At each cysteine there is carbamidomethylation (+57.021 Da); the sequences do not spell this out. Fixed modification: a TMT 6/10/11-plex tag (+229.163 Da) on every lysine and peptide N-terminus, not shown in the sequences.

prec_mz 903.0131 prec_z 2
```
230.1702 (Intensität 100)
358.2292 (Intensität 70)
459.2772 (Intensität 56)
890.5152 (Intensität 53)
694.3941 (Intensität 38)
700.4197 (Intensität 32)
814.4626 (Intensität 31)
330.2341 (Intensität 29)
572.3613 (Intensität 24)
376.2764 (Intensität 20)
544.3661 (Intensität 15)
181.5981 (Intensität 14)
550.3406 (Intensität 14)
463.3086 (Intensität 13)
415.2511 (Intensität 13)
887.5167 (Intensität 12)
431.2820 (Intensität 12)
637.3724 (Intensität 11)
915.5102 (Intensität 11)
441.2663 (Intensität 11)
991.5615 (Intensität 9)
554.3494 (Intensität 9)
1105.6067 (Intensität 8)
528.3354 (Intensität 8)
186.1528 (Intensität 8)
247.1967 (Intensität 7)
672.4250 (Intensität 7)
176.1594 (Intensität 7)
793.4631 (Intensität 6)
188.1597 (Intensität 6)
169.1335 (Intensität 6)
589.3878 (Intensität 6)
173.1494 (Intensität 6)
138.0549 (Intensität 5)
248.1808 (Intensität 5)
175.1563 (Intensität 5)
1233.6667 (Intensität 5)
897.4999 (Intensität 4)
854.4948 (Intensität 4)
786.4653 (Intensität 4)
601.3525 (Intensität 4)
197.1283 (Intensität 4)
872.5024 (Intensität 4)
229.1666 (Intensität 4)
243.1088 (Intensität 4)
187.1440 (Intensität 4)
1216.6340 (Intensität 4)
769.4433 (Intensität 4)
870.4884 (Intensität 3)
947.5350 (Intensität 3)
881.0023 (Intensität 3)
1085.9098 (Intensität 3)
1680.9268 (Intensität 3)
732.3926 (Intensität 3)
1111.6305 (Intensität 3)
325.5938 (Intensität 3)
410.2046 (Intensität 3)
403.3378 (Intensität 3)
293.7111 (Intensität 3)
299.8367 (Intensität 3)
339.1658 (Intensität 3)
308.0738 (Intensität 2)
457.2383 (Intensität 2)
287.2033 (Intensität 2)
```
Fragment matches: 169.13 internal-PV-CO, 197.13 internal-PV, 230.17 intact tag, 243.11 internal-QN, 330.23 a_1, 358.23 b_1, 376.28 y_1, 431.28 a_2, 441.27 b_2-H2O, 457.24 internal-TLQN, 459.28 b_2, 463.31 y_2, 544.37 a_3, 550.34 y_3, 554.35 b_3-H2O, 572.36 b_3, 637.37 y_4, 672.43 a_4, 694.39 y_5, 700.42 b_4, 786.47 a_5, 793.46 y_6, 814.46 b_5, 872.50 y_7-H2O, 887.52 a_6, 890.52 y_7, 897.50 b_6-H2O, 915.51 b_6, 991.56 y_8, 1105.61 y_9, 1111.63 b_8, 1216.63 y_10-NH3, 1233.67 y_10
Proposed peptide: QTLQNTPVGSSSK
Probability: 99%
Close rivals: none in contention
Molecular formula: C71[13C]8H135N19[15N]2O26; Calculated mass: 1804.0096 Da; Mass error: +1.1 ppm; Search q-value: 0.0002; Source protein: Protein transport protein sec16 (Sec16a, A0A8I5ZTA3); Measured neutral mass: 1804.012 Da

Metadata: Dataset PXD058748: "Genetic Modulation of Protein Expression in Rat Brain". The sample was taken from Rattus norvegicus. Protease for the digest: trypsin. Instrument used: Orbitrap Fusion. Fragmentation used: HCD.